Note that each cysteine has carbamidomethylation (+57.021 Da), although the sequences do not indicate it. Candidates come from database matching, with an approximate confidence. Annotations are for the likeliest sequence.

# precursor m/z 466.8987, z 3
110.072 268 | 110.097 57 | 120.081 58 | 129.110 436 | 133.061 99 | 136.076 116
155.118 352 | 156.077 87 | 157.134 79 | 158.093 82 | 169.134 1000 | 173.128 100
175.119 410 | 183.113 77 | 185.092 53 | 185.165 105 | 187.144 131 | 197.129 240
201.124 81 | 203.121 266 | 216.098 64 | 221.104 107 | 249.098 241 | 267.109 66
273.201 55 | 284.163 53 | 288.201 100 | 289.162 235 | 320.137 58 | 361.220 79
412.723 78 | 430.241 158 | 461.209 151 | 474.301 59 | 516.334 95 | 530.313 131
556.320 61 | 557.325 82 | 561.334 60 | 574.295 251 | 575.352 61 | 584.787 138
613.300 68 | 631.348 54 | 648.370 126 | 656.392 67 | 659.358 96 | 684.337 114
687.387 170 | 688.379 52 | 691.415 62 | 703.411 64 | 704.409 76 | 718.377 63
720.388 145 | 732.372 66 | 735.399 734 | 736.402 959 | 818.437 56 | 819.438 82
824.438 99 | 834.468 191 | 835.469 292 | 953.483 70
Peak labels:
ion	m/z
y1	175.119
y3	289.162
y5	461.209
y6	574.295
y8	824.438
y8²⁺	412.723
y9	953.483
y11²⁺	584.787
y1-NH3	158.093
a2	203.121
imm. H	110.072
Best candidate: VMSQEHLLGDGGR (confidence 0.99)
Modified residues: none
Backbone bonds with an ion: 7 of 12
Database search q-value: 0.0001
Residues whose order the peaks leave open: V1-M2, S3-Q4, H6-L7, G9-D10

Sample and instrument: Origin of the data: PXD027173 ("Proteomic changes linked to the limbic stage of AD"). Sample origin: Homo sapiens. Recorded for this sample: material: brain tissue, entorhinal cortex; clinical group: Alzheimer's disease (Braak stage III-IV); extract: NAS-d3 chemical acetylation, unenriched peptides (global proteome and acetylome). The proteins underwent trypsin digestion. Recorded with HCD fragmentation (instrument: Q Exactive HF).